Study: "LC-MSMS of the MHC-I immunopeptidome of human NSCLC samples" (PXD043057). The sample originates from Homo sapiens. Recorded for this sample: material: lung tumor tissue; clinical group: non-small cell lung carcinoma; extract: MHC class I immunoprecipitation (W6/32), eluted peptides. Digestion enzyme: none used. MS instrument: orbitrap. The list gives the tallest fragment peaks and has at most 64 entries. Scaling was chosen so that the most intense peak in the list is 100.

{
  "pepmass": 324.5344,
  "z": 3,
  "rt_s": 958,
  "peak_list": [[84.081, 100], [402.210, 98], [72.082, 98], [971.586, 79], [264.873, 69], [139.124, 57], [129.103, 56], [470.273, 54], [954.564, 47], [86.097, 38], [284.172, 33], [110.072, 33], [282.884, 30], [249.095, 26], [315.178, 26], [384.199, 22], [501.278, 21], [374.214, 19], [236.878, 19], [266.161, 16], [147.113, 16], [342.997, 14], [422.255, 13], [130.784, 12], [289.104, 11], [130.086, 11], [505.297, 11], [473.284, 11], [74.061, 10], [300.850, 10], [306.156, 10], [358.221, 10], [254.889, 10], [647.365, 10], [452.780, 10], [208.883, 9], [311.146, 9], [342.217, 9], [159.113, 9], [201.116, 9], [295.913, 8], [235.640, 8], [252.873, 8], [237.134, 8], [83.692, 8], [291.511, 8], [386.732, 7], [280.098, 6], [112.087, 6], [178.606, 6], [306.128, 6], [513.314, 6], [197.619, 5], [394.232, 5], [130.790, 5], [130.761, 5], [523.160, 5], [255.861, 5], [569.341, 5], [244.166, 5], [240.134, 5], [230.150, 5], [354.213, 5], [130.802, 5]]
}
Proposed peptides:
#1 KAGPLTKEK | 90%
Formula: C43H78N12O13; Theoretical neutral mass: 970.5811 Da; Species: Homo sapiens; Neutral mass: 970.581 Da; Residues whose order the peaks leave open: T6-E8
Peak labels: {"147.113": "y1+", "74.061": "y1++", "505.297": "y4+", "358.221": "y6++", "386.732": "y7++", "422.255": "y8++", "354.213": "b4+", "129.103": "y1-H2O+", "130.086": "y1-NH3+", "240.134": "b3-NH3+", "971.586": "precursor+", "84.081": "imm K-NH3", "86.097": "imm L/I"}
Another precursor seems to contribute: RTGSVSVHK (3+, m/z 324.19): y2+ 284.172, b3+ 315.178, b4+ 402.210, y4+ 470.273, b5+ 501.278, y5+ 569.341